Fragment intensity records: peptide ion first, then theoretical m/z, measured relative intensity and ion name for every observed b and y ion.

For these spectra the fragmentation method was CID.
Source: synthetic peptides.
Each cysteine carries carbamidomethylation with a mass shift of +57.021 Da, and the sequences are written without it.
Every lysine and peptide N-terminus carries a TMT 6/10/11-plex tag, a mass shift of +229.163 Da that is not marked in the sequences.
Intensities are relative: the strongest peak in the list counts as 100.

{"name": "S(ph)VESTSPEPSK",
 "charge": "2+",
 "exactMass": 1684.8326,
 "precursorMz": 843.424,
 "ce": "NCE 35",
 "mz_values": [1289.6786, 1190.6102, 1126.4867, 1061.5676, 997.4441, 974.5356, 900.3913, 873.4879, 813.3593, 786.4559, 712.3116, 689.4031, 645.3430, 625.2796, 595.8087, 560.3605, 531.2875, 463.3078, 397.1686, 376.2757],
 "intensity_values": [17.0, 16.0, 35.0, 34.0, 1.0, 22.0, 4.0, 40.0, 28.0, 98.0, 3.0, 6.0, 12.0, 29.0, 4.0, 100.0, 1.0, 3.0, 8.0, 17.0],
 "ann": ["y10", "y9", "b8", "y8", "b7", "y7", "b6", "y6", "b5", "y5", "b4", "y4", "y10++", "b3", "y9++", "y3", "y8++", "y2", "b1", "y1"]}

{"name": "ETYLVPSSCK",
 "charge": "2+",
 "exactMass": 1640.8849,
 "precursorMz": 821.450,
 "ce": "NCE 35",
 "mz_values": [1283.6866, 1266.6238, 1182.6390, 1106.5931, 1019.5757, 906.4916, 835.4763, 807.4232, 736.4079, 710.3704, 623.3384, 536.3064, 460.2605, 404.2152, 376.2757, 359.2128],
 "intensity_values": [2.0, 0.7, 2.0, 0.7, 8.8, 18.2, 44.6, 100.0, 67.6, 5.4, 26.3, 4.1, 10.1, 0.7, 5.4, 11.5],
 "ann": ["y9", "b9", "y8", "b8", "y7", "y6", "b5", "y5", "b4", "y4", "y3", "y2", "b2", "y5++", "y1", "b1"]}

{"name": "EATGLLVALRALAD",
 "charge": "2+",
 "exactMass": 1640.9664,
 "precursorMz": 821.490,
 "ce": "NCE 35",
 "mz_values": [1324.8149, 1283.7682, 1212.7311, 1111.6833, 1097.6768, 1054.6619, 984.5927, 941.5778, 913.5556, 828.4938, 814.4872, 754.9717, 729.4254, 719.4532, 701.4031, 662.9111, 658.3882, 642.3877, 627.3926, 606.8691, 588.3190, 545.3042, 531.2976, 527.8346, 430.2499, 359.2128],
 "intensity_values": [1.0, 22.0, 15.0, 17.0, 6.0, 6.0, 19.0, 15.0, 27.0, 9.0, 7.0, 100.0, 17.0, 59.0, 40.0, 16.0, 11.0, 1.0, 31.0, 1.0, 12.0, 5.0, 8.0, 3.0, 10.0, 13.0],
 "ann": ["b11", "y13", "y12", "y11", "b9", "y10", "b8", "y9", "b7", "y8", "b6", "b13++", "y7", "b12++", "b5", "b11++", "y6", "y13++", "b10++", "y12++", "b4", "y5", "b3", "y10++", "b2", "b1"]}

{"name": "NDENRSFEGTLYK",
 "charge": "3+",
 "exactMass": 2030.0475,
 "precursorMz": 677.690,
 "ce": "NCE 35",
 "mz_values": [1221.5697, 1173.6353, 1086.6033, 945.4587, 939.5349, 858.4267, 844.4281, 828.3968, 810.4922, 786.9146, 753.4708, 746.8651, 722.3933, 702.3256, 690.3231, 665.3718, 652.4232, 639.7993, 611.2885, 588.2827, 587.3213, 546.7672, 543.8053, 539.3391, 473.2330, 459.2401, 429.7170, 377.2390, 376.2757, 344.2131, 270.1732],
 "intensity_values": [3.0, 9.0, 7.0, 1.0, 78.0, 1.0, 26.0, 22.0, 45.0, 79.0, 10.0, 22.0, 100.0, 4.0, 12.0, 22.0, 29.0, 12.0, 61.0, 38.0, 5.0, 12.0, 5.0, 46.0, 6.0, 65.0, 13.0, 3.0, 20.0, 7.0, 1.0],
 "ann": ["b8", "y8", "y7", "b6", "y6", "b5", "y12++", "b12++", "y5", "y11++", "y4", "b11++", "y10++", "b4", "b10++", "y9++", "y3", "b9++", "b8++", "b3", "y8++", "b7++", "y7++", "y2", "b6++", "b2", "b5++", "y4++", "y1", "b1", "y2++"]}

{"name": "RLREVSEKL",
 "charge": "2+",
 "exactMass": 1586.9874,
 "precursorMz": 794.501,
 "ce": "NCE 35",
 "mz_values": [1202.7306, 1099.6421, 1089.6465, 970.5995, 933.5454, 883.5675, 804.5028, 784.4991, 728.9537, 705.4344, 655.4565, 618.4024, 601.8690, 550.3247, 545.3269, 499.3554, 489.3598, 386.2713],
 "intensity_values": [20.3, 28.1, 9.4, 4.7, 28.1, 6.2, 28.1, 12.5, 100.0, 15.6, 42.2, 6.2, 6.2, 9.4, 3.1, 4.7, 51.6, 12.5],
 "ann": ["y8", "b7", "y7", "b6", "y6", "b5", "y5", "b4", "b8++", "y4", "b3", "y3", "y8++", "b7++", "y7++", "b2", "y2", "b1"]}

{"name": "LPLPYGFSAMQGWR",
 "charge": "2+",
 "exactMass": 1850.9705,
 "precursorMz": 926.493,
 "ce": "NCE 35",
 "mz_values": [1677.8661, 1509.7307, 1491.7867, 1434.7653, 1412.6780, 1306.7067, 1299.5939, 1202.5411, 1175.6663, 1104.6292, 1039.4778, 1017.5970, 982.4564, 870.5287, 835.3879, 813.5072, 755.3690, 748.3559, 677.3188, 650.4438, 553.3911, 546.2783, 440.3070, 418.2197, 343.2543],
 "intensity_values": [3.0, 100.0, 3.0, 2.0, 3.0, 3.0, 38.0, 3.0, 2.0, 2.0, 10.0, 4.0, 3.0, 4.0, 5.0, 4.0, 6.0, 3.0, 2.0, 15.0, 15.0, 2.0, 3.0, 2.0, 27.0],
 "ann": ["b13", "y13", "b12", "b11", "y12", "b10", "y11", "y10", "b9", "b8", "y9", "b7", "y8", "b6", "y7", "b5", "y13++", "y6", "y5", "b4", "b3", "y4", "b2", "y3", "b1"]}

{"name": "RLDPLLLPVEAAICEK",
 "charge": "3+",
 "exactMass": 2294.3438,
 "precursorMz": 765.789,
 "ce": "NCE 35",
 "mz_values": [1681.9760, 1517.9253, 1375.8511, 1358.7551, 1246.8085, 1245.6710, 1148.6183, 1050.6873, 1049.5498, 960.5449, 955.5471, 937.6032, 920.5073, 899.0051, 896.0236, 849.4702, 841.4916, 824.5192, 816.0083, 792.9653, 778.4330, 759.4663, 736.4232, 723.9477, 711.4351, 688.4291, 679.8812, 665.3490, 623.9079, 614.3823, 574.8128, 525.8473, 505.3183, 499.3554, 469.3052, 425.2387, 412.7632, 389.7202, 386.2713, 376.2757, 356.2212, 333.1781, 307.6948],
 "intensity_values": [9.3, 3.7, 29.6, 3.7, 14.8, 33.3, 3.7, 38.9, 18.5, 48.1, 7.4, 20.4, 24.1, 11.1, 25.9, 35.2, 16.7, 16.7, 100.0, 5.6, 35.2, 61.1, 31.5, 87.1, 20.4, 48.1, 22.2, 94.4, 38.9, 42.6, 22.2, 62.9, 38.9, 5.6, 24.1, 3.7, 7.4, 9.3, 5.6, 61.1, 1.9, 7.4, 24.1],
 "ann": ["y13", "b12", "b10", "y10", "b9", "y9", "y8", "b7", "y7", "b15++", "y15++", "b6", "y6", "y14++", "b14++", "y5", "y13++", "b5", "b13++", "y12++", "y4", "b12++", "y11++", "b11++", "b4", "b10++", "y10++", "y3", "b9++", "b3", "y8++", "b7++", "y2", "b2", "b6++", "y5++", "b5++", "y4++", "b1", "y1", "b4++", "y3++", "b3++"]}

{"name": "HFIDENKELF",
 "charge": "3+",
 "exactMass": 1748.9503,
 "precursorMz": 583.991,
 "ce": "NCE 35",
 "mz_values": [1008.5563, 879.5137, 792.9429, 765.4708, 742.4086, 736.4009, 671.8796, 627.3816, 562.2953, 514.2975, 504.7818, 493.2507, 436.2292, 408.2129, 371.7079, 314.1944, 279.1703],
 "intensity_values": [8.3, 4.2, 29.2, 4.2, 8.3, 100.0, 41.7, 8.3, 50.0, 12.5, 4.2, 12.5, 12.5, 8.3, 16.7, 4.2, 12.5],
 "ann": ["y6", "y5", "b9++", "y4", "b4", "b8++", "b7++", "b3", "y7++", "b2", "y6++", "b6++", "b5++", "y3", "b4++", "b3++", "y2"]}

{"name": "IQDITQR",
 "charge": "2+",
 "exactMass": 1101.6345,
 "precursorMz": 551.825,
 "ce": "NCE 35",
 "mz_values": [928.5301, 800.4716, 760.3948, 699.4238, 632.3362, 586.3398, 517.3093, 471.3128, 404.2252, 343.2543, 303.1775, 175.1190],
 "intensity_values": [11.0, 11.0, 14.0, 16.0, 4.0, 100.0, 92.0, 8.0, 2.0, 10.0, 1.0, 5.0],
 "ann": ["b6", "b5", "y6", "b4", "y5", "b3", "y4", "b2", "y3", "b1", "y2", "y1"]}

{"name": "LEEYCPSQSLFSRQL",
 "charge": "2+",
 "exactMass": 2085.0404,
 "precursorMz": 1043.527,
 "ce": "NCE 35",
 "mz_values": [1743.8007, 1670.7933, 1614.7581, 1583.7614, 1485.7155, 1436.6929, 1323.6089, 1322.6521, 1236.5768, 1162.6215, 1108.5182, 1065.5687, 1021.4862, 978.5367, 977.9802, 924.4334, 913.9509, 850.4781, 807.8827, 764.4028, 763.4461, 661.8297, 650.3621, 601.3395, 503.2936, 472.2969, 416.2616, 343.2543],
 "intensity_values": [39.0, 7.0, 47.0, 19.0, 62.0, 24.0, 54.0, 56.0, 20.0, 100.0, 12.0, 7.0, 19.0, 59.0, 25.0, 90.0, 38.0, 22.0, 2.0, 47.0, 13.0, 1.0, 15.0, 71.0, 11.0, 47.0, 4.0, 16.0],
 "ann": ["y14", "b12", "y13", "b11", "y12", "b10", "b9", "y11", "b8", "y10", "b7", "y9", "b6", "y8", "b14++", "b5", "b13++", "y7", "y13++", "b4", "y6", "y11++", "y5", "b3", "y4", "b2", "y3", "b1"]}

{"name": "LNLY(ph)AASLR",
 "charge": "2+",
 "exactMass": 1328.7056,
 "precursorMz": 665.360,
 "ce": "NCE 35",
 "mz_values": [1155.6012, 1042.5172, 987.4659, 955.4852, 884.4481, 873.4230, 813.4109, 760.3389, 570.3813, 517.3093, 457.2972, 446.2722, 375.2350, 343.2543, 288.2030],
 "intensity_values": [28.0, 17.0, 100.0, 70.0, 44.0, 47.0, 35.0, 25.0, 35.0, 15.0, 57.0, 11.0, 28.0, 55.0, 26.0],
 "ann": ["b8", "b7", "y8", "b6", "b5", "y7", "b4", "y6", "b3", "y5", "b2", "y4", "y3", "b1", "y2"]}